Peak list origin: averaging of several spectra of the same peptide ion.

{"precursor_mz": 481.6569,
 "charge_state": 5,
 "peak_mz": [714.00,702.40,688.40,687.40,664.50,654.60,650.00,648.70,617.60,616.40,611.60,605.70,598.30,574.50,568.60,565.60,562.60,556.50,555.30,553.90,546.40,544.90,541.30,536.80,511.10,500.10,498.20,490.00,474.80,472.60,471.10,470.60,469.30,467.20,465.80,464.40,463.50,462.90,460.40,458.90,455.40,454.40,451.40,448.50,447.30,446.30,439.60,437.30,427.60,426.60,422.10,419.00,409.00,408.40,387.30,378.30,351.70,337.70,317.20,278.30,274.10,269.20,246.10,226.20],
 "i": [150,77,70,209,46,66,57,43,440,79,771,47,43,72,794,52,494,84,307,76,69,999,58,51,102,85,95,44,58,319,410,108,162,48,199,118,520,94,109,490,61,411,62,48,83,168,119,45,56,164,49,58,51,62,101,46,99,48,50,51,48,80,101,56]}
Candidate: KPVTEFATCHLAQAPNHVVVSR (probable)
PTMs: none | Share of listed intensity explained: 36% | Taxon: Rattus norvegicus | Order not fixed by the main ion series: K1-P2, V3-E5, C9-Q13, P15-V18, V19-R22
Peaks accounted for:
| m/z | ion |
|---|---|
| 226.20 | b(2) |
| 351.70 | b(6)++ |
| 387.30 | b(7)++ |
| 454.40 | y(8)++ |
| 460.40 | y(4) |
| 511.10 | y(14)+++ |
| 544.90 | y(15)+++ |
| 555.30 | b(5) |
| 568.60 | y(16)+++ |
| 617.60 | y(17)+++ |
| 702.40 | b(6) |
| 714.00 | b(13)++ |

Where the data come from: Organism: Rattus norvegicus. The peptide ions were fragmented by CID. Expect fragment mass errors of up to 0.5 m/z.